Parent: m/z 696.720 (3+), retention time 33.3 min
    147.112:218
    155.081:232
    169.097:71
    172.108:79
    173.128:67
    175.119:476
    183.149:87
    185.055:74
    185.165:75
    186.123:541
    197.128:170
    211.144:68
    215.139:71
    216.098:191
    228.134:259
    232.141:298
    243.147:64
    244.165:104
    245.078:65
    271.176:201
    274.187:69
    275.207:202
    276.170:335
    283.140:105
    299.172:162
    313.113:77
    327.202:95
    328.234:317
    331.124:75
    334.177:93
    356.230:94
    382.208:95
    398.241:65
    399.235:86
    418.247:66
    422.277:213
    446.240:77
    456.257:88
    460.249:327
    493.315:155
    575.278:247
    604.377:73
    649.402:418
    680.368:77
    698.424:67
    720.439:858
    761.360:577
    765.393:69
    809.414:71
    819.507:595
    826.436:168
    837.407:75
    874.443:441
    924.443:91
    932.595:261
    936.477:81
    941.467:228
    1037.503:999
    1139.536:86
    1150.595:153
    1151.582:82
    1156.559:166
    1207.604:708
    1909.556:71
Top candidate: [Carbamyl]-KVQGGALEDSQLVAGVAFKK
Chance of being right: 99%
Mods: carbamylation on the N-terminus | Molecular formula: C92H154N26O29 | Cleavages seen: 14 of 19 | From protein: T-complex protein 1 subunit eta (CCT7, Q99832) | Position in protein: 199-218 | Species: Homo sapiens | Observed mass: 2087.138 Da | Residues whose order the peaks leave open: G5-E8, S10-Q11, G15-V16
Identified fragments: [(147.112, "y1"), (172.108, "b1"), (228.134, "int. VAG"), (271.176, "b2"), (275.207, "y2"), (299.172, "int. GGAL"), (313.113, "int. DSQ-H2O"), (327.202, "int. VAGV"), (331.124, "int. DSQ"), (382.208, "b3-NH3"), (399.235, "b3"), (422.277, "y3"), (456.257, "b4"), (493.315, "y4"), (649.402, "y6"), (680.368, "b7-NH3"), (720.439, "y7"), (809.414, "b8-NH3"), (819.507, "y8"), (826.436, "b8"), (924.443, "b9-NH3"), (932.595, "y9"), (941.467, "b9"), (1139.536, "b11-NH3"), (1156.559, "b11")]

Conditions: Derived from Homo sapiens. Recorded for this sample: material: lung tissue; clinical group: lung squamous cell carcinoma tumor; method: label-free LC-MS/MS, Q Exactive, basic reversed-phase fractionation; fraction: bRPLC fraction 11. The sample was digested using trypsin. Fragmentation technique: HCD.